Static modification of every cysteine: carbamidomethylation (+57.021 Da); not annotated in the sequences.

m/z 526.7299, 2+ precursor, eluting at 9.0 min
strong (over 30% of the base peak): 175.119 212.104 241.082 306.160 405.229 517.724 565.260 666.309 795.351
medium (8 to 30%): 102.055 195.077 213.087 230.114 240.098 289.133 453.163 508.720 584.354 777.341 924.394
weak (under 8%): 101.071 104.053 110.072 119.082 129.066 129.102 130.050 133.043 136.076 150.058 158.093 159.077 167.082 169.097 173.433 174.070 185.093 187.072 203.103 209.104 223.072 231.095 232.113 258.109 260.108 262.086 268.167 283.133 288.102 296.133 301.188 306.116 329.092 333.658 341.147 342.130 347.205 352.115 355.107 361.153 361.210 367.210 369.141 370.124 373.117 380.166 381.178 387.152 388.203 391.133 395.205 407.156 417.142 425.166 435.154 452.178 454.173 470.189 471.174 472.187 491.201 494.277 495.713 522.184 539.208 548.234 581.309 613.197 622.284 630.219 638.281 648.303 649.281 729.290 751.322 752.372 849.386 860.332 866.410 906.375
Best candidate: QEETCVMR
Reliability: 0.99
Mods: only the fixed ones
Measured neutral mass: 1051.445 Da
Order not shown by the fragments: none
Annotation: 175.119 = y1 +R; 306.160 = y2 +M; 405.229 = y3 +V; 565.260 = y4 +C; 283.133 = y4^2+; 666.309 = y5 +T; 333.658 = y5^2+; 795.351 = y6 +E; 924.394 = y7 +E; 258.109 = b2 +QE; 387.152 = b3 +E; 158.093 = y1-NH3; 289.133 = y2-NH3; 388.203 = y3-NH3; 548.234 = y4-NH3; 648.303 = y5-H2O; 649.281 = y5-NH3; 777.341 = y6-H2O; 906.375 = y7-H2O; 240.098 = b2-H2O; 241.082 = b2-NH3; 369.141 = b3-H2O; 370.124 = b3-NH3; 470.189 = b4-H2O; 471.174 = b4-NH3; 630.219 = b5-H2O; 729.290 = b6-H2O; 860.332 = b7-H2O; 101.071 = a1; 230.114 = a2; 517.724 = parent-H2O^2+; 232.113 = int(CV-CO); 260.108 = int(CV); 262.086 = int(TC); 361.153 = int(TCV); 102.055 = imm. E; 104.053 = imm. M; 133.043 = imm. C(cam)

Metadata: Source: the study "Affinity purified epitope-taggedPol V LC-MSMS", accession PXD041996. The material is from Arabidopsis thaliana. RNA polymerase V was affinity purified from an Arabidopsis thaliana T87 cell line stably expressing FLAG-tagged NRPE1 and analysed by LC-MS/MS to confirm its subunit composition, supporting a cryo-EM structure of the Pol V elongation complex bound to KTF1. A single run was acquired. Sample details: strain: T87 cell line; material: cultured cells; genotype: stably expressing 3xFLAG-10xHis-NRPE1 and GFP; extract: anti-FLAG affinity purified Pol V complex; medium: JPL3 medium. Peptides were produced with trypsin as the protease. MS instrument: Q Exactive | fragmentation: HCD.